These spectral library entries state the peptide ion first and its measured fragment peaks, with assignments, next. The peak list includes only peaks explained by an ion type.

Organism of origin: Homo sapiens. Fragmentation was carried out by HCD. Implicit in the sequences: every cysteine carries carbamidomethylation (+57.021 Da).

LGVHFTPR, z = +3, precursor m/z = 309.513
329.179/100 "y5++"
520.292/82 "y4"
110.073/47 "imm H"
407.225/38 "y7++"
373.222/27 "y3"
657.352/22 "y5"
294.158/20 "int. GVH"
129.103/16 "int. GV-CO"
272.174/15 "y2"
502.282/12 "y4-H2O"
255.147/10 "y2-NH3"
175.121/10 "y1"
285.137/9 "int. HF"
257.142/7 "int. HF-CO"
320.174/7 "y5-H2O++"
120.082/6 "imm F"
237.137/6 "int. VH"
378.715/4 "y6++"
398.219/4 "y7-H2O++"
441.228/3 "int. GVHF"
386.183/2 "int. HFT"
157.098/2 "int. GV"
143.119/2 "a2"
How sure: 0.99

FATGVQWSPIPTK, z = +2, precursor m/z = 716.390
345.214/100 "y3"
828.462/35 "y7"
956.522/31 "y8"
642.384/30 "y6"
120.081/25 "imm F"
555.351/21 "y5"
939.495/16 "y8-NH3"
1112.612/15 "y10"
219.113/14 "b2"
191.118/12 "a2"
458.240/10 "b5-H2O"
327.203/10 "y3-H2O"
147.113/10 "y1"
448.258/10 "a5"
129.103/9 "y1-H2O"
476.252/9 "b5"
1213.660/9 "y11"
248.161/8 "y2"
1069.550/8 "b10-H2O"
258.146/7 "int. TGV"
1055.594/7 "y9"
320.162/7 "b3"
586.298/6 "b6-H2O"
240.134/6 "int. TGV-H2O"
604.312/6 "b6"
199.108/5 "int. PT"
1087.553/5 "b10"
130.086/5 "y1-NH3"
938.510/5 "y8-H2O"
386.205/5 "int. TGVQ"
228.135/5 "int. VQ"
How sure: 0.99

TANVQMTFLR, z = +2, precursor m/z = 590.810
795.416/100 "y6"
667.358/55 "y5"
1008.527/43 "y8"
894.484/35 "y7"
287.134/32 "b3"
145.097/32 "a2"
173.092/24 "b2"
536.319/24 "y4"
186.123/21 "int. NV-CO"
778.393/13 "y6-NH3"
386.202/12 "b4"
175.119/12 "y1"
358.208/11 "a4"
435.270/9 "y3"
214.118/9 "int. NV"
991.500/8 "y8-NH3"
777.405/6 "y6-H2O"
342.176/5 "int. NVQ"
389.207/5 "y6-H2O++"
120.081/5 "imm F"
288.202/4 "y2"
186.087/4 "int. AN"
497.235/3 "b5-NH3"
1079.563/3 "y9"
259.140/3 "a3"
228.134/3 "int. VQ"
269.123/2 "b3-H2O"
368.193/2 "b4-H2O"
496.254/2 "b5-H2O"
How sure: 0.99

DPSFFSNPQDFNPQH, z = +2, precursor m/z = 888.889
282.109/100 "b3-H2O"
381.189/87 "y3"
982.439/81 "y8"
156.077/71 "y1"
120.081/70 "imm F"
300.120/58 "b3"
185.093/44 "a2"
429.177/44 "b4-H2O"
110.072/39 "imm H"
226.119/36 "int. PQ"
213.088/34 "b2"
594.260/31 "b5"
447.188/20 "b4"
495.230/18 "y4"
235.108/18 "int. SF"
757.329/17 "y6"
195.077/17 "b2-H2O"
602.255/16 "int. PQDFN"
267.109/15 "y2-NH3"
1096.482/14 "y9"
663.278/9 "b6-H2O"
965.409/9 "y8-NH3"
341.148/9 "int. PQD"
207.113/9 "int. SF-CO"
How sure: 0.99